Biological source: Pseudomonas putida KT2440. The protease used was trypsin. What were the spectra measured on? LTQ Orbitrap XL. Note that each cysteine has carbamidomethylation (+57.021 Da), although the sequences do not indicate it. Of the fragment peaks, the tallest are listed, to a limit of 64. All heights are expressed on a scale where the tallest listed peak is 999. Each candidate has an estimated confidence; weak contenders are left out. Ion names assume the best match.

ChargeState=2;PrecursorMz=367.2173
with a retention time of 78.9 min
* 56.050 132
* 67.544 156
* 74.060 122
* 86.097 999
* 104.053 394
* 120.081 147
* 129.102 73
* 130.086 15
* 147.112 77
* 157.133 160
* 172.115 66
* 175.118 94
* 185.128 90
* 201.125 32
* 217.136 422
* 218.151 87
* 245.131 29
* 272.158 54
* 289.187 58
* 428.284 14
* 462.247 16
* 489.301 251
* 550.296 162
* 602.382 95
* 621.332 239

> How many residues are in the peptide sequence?
It has 7 residues.

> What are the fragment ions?
| m/z | ion |
|---|---|
| 147.112 | y1 |
| 218.151 | y2 |
| 289.187 | y3 |
| 489.301 | y5 |
| 602.382 | y6 |
| 245.131 | b2 |
| 129.102 | y1-H2O |
| 130.086 | y1-NH3 |
| 201.125 | y2-NH3 |
| 272.158 | y3-NH3 |
| 217.136 | a2 |
| 157.133 | internal-LA-CO |
| 185.128 | internal-LA |
| 86.097 | imm L/I |
| 104.053 | imm M |

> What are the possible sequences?
1. MLSLAAK 99%

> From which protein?
Uncharacterized protein (PP_3705, Q88GL6), residues 382 to 388.

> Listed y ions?
y1, y2, y3, y5 and y6.

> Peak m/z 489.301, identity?
The identity of the m/z 489.301 peak is y5: the last 5 residues (SLAAK), charge 1+.

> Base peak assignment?
At m/z 86.097: imm L/I, corresponding to the immonium ion of leucine or isoleucine.